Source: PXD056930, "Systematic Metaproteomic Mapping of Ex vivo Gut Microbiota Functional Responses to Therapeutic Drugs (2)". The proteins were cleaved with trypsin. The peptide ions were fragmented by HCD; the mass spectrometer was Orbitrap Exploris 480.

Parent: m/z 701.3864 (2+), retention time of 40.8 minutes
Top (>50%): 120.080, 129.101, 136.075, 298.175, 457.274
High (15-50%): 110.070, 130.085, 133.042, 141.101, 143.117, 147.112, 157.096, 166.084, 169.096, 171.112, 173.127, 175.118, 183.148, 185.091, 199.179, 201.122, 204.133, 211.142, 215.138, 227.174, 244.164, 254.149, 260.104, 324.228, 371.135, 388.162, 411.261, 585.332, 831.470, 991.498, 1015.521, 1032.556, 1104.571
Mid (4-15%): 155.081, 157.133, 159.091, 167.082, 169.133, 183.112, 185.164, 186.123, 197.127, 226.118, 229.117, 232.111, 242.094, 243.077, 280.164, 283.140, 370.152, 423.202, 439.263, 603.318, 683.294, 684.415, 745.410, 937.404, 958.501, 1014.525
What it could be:
#1 SPILC[Carbamidomethyl]FVGAPGVGK (confidence 0.90)
Elemental formula: C64H104N16O17S
Theoretical neutral mass: 1400.7486 Da
Precursor mass error: +6.9 ppm
Cleavages seen: 8 of 13
Precursor neutral mass: 1400.758 Da
Residues the ladder does not order: S1-P2, F6-V7, G8-A9, P10-V12
Ion assignments: y1 = 147.112, y2 = 204.133, y5 = 457.274, y7 = 585.332, y9 = 831.470, y10 = 991.498, y11 = 1104.571, b2 = 185.091, b3 = 298.175, b4 = 411.261, y1-H2O = 129.101, y1-NH3 = 130.085, y2-H2O = 186.123, b2-H2O = 167.082, b3-H2O = 280.164, a2 = 157.096, int. GAP = 226.118, int. PGV = 254.149, int. GAPG = 283.140, int. PIL = 324.228, immonium F = 120.080, immonium C(cam) = 133.042